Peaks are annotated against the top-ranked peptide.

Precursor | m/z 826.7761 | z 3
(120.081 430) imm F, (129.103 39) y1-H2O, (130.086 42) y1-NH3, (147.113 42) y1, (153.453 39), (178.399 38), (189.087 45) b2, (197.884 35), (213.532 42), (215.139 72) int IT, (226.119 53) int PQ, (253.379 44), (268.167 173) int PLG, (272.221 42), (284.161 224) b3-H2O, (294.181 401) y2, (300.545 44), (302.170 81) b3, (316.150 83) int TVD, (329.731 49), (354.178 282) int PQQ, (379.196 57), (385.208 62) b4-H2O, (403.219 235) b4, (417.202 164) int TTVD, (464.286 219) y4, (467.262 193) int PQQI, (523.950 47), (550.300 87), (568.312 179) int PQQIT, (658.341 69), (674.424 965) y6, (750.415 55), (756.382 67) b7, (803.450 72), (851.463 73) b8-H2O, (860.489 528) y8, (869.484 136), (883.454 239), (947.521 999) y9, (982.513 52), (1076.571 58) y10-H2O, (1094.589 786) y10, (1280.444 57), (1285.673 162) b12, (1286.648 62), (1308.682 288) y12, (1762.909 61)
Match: TSITPQQITTVDVFSGEPLGIFK [very strong]
Modified residues: none
Mass error: +0.4 ppm
Protein: Small ribosomal subunit protein mS31 (LOC113501796, A0A7E5WDV3)
Order not shown by the fragments: T1-S2, P5-Q7, I8-V11, G16-E17, P18-L19, G20-I21

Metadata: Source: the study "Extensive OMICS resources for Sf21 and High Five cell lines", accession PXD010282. Organisms in this study: Spodoptera frugiperda and Trichoplusia ni. The sample: strain: High Five; material: cells; extract: tryptic peptides, high pH reversed-phase prefractionated; method: MaxQuant Andromeda peak list, HCD FTMS. The proteins had been digested by trypsin. These are deconvoluted peaks, so an ion of higher charge, the precursor included, can appear at its 1+ m/z.